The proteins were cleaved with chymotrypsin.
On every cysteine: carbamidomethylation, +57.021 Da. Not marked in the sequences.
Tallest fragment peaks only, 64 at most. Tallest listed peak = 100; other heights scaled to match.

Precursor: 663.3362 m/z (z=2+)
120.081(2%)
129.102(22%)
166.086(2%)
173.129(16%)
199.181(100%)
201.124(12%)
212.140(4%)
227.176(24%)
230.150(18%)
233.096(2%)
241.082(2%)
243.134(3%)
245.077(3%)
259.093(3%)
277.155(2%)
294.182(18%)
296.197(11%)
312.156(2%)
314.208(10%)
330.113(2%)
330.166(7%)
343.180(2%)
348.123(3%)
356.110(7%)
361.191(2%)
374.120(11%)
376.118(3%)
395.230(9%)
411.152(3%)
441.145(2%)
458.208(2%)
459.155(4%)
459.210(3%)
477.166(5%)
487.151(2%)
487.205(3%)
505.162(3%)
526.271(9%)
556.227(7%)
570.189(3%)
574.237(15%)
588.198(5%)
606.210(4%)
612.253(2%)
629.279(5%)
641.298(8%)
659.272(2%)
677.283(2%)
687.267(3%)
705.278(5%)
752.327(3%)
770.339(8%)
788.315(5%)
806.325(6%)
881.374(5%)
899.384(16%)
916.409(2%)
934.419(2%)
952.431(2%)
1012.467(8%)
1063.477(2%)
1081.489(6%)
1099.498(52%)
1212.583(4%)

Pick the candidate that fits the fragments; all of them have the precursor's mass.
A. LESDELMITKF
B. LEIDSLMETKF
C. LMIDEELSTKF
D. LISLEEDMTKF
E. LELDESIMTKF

D

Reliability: 99%
What each peak is:
199.181 → a2
1099.498 → y9
227.176 → b2
294.182 → y2
230.150 → internal TK
173.129 → internal IS-CO
899.384 → y7
201.124 → internal IS
296.197 → b3-H2O
374.120 → internal EED
314.208 → b3
395.230 → y3
526.271 → y4
770.339 → y6
641.298 → y5
1012.467 → y8
356.110 → internal EED-H2O
330.166 → internal SLE
1081.489 → y9-H2O
477.166 → internal EDMT
881.374 → y7-H2O
1212.583 → y10
212.140 → internal TK-H2O
487.205 → internal LEED
348.123 → internal DMT
259.093 → internal EE
459.210 → internal SLEE
243.134 → internal LE
505.162 → internal EEDM
245.077 → internal ED
752.327 → y6-H2O
376.118 → internal EDM
166.086 → y1
330.113 → internal DMT-H2O
241.082 → internal EE-H2O
361.191 → internal MTK
343.180 → internal MTK-H2O
277.155 → y2-NH3
233.096 → internal MT
120.081 → immonium F
312.156 → internal SLE-H2O